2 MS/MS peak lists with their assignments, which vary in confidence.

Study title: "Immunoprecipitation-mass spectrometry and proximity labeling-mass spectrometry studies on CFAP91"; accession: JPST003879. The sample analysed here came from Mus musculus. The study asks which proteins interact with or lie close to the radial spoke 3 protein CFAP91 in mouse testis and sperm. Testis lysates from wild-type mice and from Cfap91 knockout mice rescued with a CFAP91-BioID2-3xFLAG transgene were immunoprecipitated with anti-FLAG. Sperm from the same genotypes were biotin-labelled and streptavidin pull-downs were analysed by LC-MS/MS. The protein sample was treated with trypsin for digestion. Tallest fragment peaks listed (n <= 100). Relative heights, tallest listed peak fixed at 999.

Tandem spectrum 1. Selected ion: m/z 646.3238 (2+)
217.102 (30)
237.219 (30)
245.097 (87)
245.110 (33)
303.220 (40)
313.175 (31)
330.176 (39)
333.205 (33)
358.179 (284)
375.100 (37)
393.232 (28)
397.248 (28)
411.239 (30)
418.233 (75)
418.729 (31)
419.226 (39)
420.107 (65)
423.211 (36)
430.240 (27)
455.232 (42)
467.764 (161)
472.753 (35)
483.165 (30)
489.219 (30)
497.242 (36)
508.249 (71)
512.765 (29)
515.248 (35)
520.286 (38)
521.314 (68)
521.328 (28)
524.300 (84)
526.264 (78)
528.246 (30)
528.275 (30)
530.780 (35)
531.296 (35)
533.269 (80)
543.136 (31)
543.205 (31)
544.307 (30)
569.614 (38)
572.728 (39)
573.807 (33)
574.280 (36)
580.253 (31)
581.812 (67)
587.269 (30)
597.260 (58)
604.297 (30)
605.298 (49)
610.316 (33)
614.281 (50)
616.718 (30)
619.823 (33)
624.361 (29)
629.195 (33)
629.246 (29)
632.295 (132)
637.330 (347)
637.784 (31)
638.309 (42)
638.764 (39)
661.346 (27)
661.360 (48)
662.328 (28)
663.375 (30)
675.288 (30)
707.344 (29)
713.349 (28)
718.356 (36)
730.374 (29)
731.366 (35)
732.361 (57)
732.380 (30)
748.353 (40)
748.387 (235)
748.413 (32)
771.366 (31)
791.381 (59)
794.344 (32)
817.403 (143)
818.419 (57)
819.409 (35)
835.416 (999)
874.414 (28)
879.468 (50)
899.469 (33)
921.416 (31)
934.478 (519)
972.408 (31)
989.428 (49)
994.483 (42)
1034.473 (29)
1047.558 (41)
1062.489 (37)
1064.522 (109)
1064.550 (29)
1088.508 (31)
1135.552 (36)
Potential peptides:
* EDLVSSKDDVGK (confidence 99%)
Fragment matches:
418.233 y4
515.248 y5-H2O
581.812 y11^2
661.346 y6
730.374 y7-H2O
731.366 y7-NH3
748.387 y7
817.403 y8-H2O
835.416 y8
874.414 b8
934.478 y9
972.408 b9-NH3
989.428 b9
1047.558 y10
1088.508 b10

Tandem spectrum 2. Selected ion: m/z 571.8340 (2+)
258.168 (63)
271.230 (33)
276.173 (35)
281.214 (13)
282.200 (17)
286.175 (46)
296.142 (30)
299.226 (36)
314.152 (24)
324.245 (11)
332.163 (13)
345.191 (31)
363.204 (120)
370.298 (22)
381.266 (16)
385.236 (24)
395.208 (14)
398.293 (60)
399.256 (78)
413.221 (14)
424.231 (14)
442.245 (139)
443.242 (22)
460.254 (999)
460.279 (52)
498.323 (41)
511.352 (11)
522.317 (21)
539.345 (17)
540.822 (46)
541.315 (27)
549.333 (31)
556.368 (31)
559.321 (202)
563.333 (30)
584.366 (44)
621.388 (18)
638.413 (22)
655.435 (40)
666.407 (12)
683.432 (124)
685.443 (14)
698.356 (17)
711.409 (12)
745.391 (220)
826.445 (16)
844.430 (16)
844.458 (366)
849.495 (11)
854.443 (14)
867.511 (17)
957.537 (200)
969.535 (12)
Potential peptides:
* [+57.0215]-KLVWVPSEK (confidence 75%)
* K[+57.0215]LVWVPSEK (confidence 15%)
These differ only in where the modification sits.
Fragment matches (top candidate):
584.366 b4
655.435 a5
666.407 b5-NH3
683.432 b5
745.391 y6
826.445 y7-H2O
844.458 y7
849.495 b7-H2O
867.511 b7
957.537 y8